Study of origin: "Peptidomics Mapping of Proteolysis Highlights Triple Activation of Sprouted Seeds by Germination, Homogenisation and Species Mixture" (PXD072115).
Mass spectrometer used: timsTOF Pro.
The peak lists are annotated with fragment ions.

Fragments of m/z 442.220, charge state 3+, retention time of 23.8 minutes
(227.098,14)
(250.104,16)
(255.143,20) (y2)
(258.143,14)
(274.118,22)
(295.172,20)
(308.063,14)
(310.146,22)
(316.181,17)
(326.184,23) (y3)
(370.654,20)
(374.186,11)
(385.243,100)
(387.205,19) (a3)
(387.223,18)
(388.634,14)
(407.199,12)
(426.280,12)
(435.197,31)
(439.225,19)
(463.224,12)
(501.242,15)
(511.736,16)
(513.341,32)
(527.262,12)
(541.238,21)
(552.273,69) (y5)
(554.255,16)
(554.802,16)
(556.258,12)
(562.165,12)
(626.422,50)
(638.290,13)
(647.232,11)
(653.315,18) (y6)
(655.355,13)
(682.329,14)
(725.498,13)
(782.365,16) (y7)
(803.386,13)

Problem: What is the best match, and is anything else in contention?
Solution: IDWKETPEAHV
Reliability: firm, 99%

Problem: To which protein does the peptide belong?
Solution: 17.5 kDa class I heat shock protein-like (LOC101513658, A0A1S2XNB4, Cicer arietinum), residues 48 to 58 (other genes whose proteins hold it: 7).

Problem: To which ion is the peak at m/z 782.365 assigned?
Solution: m/z 782.365: y7, the last 7 residues (ETPEAHV), charge 1+.

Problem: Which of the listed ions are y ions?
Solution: y2, y3, y5, y6 and y7.